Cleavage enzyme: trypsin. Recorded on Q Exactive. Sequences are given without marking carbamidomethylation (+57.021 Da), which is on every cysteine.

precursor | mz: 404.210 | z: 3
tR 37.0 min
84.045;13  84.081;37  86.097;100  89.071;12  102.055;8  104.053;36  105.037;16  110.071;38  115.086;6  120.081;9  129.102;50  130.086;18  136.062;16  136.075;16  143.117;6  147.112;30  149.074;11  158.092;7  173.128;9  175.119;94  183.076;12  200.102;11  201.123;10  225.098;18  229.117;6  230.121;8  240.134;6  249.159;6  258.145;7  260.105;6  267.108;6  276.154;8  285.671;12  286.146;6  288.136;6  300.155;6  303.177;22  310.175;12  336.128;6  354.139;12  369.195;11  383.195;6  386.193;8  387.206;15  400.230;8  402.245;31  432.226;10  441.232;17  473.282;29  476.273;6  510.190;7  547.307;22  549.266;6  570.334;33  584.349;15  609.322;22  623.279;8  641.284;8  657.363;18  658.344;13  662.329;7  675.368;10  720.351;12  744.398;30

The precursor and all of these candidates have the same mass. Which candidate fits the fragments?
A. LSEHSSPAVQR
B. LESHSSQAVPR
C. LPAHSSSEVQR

A (LSEHSSPAVQR). Matched fragment ions of the b and y series: 12 for A, 8 for B and 4 for C.

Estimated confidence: 0.99
Peak annotations: Imm-E-H2O 84.05, Imm-L/I 86.10, Imm-E 102.06, Imm-H 110.07, y1-NH3 158.09, a2 173.13, y1 175.12, b2 201.12, internal HS 225.10, internal EH 267.11, y5 2+ 285.67, y2 303.18, internal SEH-H2O 336.13, internal SEH 354.14, y3 402.25, y8-H2O 2+ 432.23, y8 2+ 441.23, y4 473.28, y10 2+ 549.27, y5 570.33, b6-H2O 623.28, b6 641.28, y6 657.36, y7 744.40